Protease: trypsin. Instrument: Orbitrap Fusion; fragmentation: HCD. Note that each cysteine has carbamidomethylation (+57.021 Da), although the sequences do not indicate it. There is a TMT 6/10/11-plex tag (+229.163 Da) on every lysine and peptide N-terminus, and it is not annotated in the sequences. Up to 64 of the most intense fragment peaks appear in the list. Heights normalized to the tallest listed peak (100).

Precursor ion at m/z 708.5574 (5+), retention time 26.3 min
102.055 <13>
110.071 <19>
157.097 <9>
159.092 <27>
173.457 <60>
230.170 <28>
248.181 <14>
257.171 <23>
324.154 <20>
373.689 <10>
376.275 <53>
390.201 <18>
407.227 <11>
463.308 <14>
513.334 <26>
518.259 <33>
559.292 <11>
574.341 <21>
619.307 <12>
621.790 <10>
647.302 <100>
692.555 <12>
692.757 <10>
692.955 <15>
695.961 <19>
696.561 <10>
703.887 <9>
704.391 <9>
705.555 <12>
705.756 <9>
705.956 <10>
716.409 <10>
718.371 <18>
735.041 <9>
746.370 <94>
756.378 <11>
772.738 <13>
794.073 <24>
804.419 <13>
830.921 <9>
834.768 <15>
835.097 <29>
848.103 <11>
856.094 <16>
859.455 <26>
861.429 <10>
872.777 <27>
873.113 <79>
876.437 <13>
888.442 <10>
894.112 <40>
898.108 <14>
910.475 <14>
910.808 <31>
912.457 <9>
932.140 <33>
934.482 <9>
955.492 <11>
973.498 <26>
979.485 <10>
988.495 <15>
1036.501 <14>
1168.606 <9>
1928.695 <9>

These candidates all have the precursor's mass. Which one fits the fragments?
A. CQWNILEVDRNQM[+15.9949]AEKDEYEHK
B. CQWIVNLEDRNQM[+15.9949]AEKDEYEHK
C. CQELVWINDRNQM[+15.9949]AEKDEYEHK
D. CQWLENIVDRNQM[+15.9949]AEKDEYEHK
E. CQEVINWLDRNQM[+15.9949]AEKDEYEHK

Candidate E, CQEVINWLDRNQM[+15.9949]AEKDEYEHK.

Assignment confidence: high
Annotated peaks:
mz,ion
102.055,E immonium
110.071,H immonium
159.092,W immonium
230.170,whole tag
257.171,y2²⁺
376.275,y1
390.201,b1
513.334,y2
518.259,b2
619.307,a3
647.302,b3
703.887,y7²⁺
704.391,y7²⁺+i
718.371,a4
746.370,b4
756.378,y14³⁺
794.073,y15³⁺
856.094,y16³⁺
859.455,b5
894.112,y17³⁺
934.482,y5
955.492,b6-H2O
973.498,b6